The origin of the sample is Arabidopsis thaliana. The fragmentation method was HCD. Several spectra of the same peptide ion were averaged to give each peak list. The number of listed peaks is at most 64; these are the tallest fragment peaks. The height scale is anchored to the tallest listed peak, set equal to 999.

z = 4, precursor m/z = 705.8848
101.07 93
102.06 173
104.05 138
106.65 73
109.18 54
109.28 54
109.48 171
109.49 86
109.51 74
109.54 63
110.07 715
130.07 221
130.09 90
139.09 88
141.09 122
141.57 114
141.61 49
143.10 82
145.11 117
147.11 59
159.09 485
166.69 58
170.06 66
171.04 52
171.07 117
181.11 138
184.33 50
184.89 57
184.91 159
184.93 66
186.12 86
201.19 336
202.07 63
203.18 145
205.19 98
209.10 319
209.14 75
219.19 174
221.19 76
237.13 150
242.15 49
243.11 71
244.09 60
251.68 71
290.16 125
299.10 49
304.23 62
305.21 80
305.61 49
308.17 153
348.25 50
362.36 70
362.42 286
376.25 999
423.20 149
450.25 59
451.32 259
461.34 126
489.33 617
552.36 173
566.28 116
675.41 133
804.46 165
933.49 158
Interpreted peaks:
| m/z | ion |
|---|---|
| 451.32 | y1 +K[iTRAQ8plex] |
| 552.36 | y2 +T |
| 376.25 | b1 +[iTRAQ8plex]-A |
| 489.33 | b2 +I |
| 675.41 | b3 +W |
| 804.46 | b4 +E |
| 933.49 | b5 +E |
| 348.25 | a1 |
| 461.34 | a2 |
| 181.11 | int. HA-CO |
| 209.10 | int. HA |
| 209.14 | int. VH-CO |
| 237.13 | int. VH |
| 242.15 | int. LQ |
| 243.11 | int. QN |
| 244.09 | int. DQ |
| 308.17 | int. VHA |
| 423.20 | int. HAVD |
| 450.25 | int. NVVH |
| 101.07 | imm. Q |
| 102.06 | imm. E |
| 104.05 | imm. M |
| 110.07 | imm. H |
| 159.09 | imm. W |
| 305.21 | whole tag |
Assignment: [iTRAQ8plex]-AIWEELQNVVHAVDQMTTK[iTRAQ8plex] (90%)
Modified residues: an iTRAQ 8-plex tag on the N-terminus and an iTRAQ 8-plex tag on K19
Formula: C111[13C]14H202N32[15N]2O37S
Monoisotopic mass: 2819.5101 Da
Share of listed intensity explained: 59%
Bonds covered: 7 of 18
Protein match: Protein BOLA4, chloroplastic/mitochondrial (BOLA4, Q9LF68)
Location: 154-172
Organism: Arabidopsis thaliana
Order taken from the database: L6-T17